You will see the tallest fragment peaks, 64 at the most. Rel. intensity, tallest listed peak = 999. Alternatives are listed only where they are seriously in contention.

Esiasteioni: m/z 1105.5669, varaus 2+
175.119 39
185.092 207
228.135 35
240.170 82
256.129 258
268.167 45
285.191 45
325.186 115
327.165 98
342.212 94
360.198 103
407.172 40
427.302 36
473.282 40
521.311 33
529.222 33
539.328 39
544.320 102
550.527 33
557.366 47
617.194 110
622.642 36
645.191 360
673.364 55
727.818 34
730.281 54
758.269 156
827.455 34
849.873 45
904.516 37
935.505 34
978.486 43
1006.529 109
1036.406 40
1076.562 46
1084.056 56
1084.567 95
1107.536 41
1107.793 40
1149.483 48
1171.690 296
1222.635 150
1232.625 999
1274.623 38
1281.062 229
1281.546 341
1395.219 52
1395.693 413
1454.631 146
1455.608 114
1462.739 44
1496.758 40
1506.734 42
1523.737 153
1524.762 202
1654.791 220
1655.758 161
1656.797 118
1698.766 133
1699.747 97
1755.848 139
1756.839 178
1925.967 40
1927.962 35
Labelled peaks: 175.12 y1 | 360.20 y3 | 473.28 y4 | 544.32 y5 | 673.36 y6 | 1006.53 y9 | 1232.63 y11 | 1395.69 y12 | 1523.74 y13 | 1654.79 y14 | 1755.85 y15 | 1925.97 y17 | 285.19 b2 | 342.21 b3 | 1506.73 y13-NH3 | 268.17 b2-NH3 | 325.19 b3-NH3 | 1756.84 y15 isotope
Rank 1: (+43.01)-KLGLTMQYPEGYLEALANR
Assignment confidence: 98%
PTMs: carbamylation on the N-terminus | Elemental formula: C98H156N26O30S | Precursor error: -0.4 ppm | Share of listed intensity explained: 40% | Backbone bonds with an ion: 13 of 18 | Precursor neutral mass: 2209.119 Da | Stretches of unproven order: K1-L2, P9-E10, G11-L13, A17-N18

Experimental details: Sample species: Homo sapiens. Sample conditions: strain: LoVo. The proteins had been digested by trypsin. Fragmentation method: HCD.